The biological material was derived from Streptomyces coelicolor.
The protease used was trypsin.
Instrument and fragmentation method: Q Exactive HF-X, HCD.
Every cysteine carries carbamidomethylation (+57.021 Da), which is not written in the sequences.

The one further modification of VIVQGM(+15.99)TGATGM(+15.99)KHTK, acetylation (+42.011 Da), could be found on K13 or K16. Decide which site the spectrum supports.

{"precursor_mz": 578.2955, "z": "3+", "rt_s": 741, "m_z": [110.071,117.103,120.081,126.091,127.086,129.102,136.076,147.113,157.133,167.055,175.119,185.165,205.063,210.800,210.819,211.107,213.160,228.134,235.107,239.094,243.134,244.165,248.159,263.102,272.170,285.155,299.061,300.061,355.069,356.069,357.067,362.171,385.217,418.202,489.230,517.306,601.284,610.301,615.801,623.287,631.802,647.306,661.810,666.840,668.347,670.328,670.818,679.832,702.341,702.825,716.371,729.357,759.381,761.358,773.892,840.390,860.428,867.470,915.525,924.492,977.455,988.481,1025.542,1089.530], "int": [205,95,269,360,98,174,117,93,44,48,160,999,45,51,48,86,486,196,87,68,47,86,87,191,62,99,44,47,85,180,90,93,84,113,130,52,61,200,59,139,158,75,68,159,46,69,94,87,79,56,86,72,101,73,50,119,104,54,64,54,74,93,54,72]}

Result: site K13, VIVQGM(+15.99)TGATGM(+15.99)K(+42.01)HTK. K13 accounts for y(1) at 147.113, y(2) at 248.159 and y(3) at 385.217, which K16 cannot do.

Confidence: confident, 99%
Assigned peaks:
mz,ion
110.071,immonium H
126.091,immonium K(ac)-17
129.102,y(1)-18
147.113,y(1)
185.165,a(2)
213.160,b(2)
248.159,y(2)
285.155,int VQG
385.217,y(3)
647.306,y(12)(2+)
702.825,y(13)-17(2+)
759.381,y(6)
860.428,y(7)
867.470,y(8)-64
924.492,y(9)-64
988.481,y(9)
1025.542,y(10)-64
1089.530,y(10)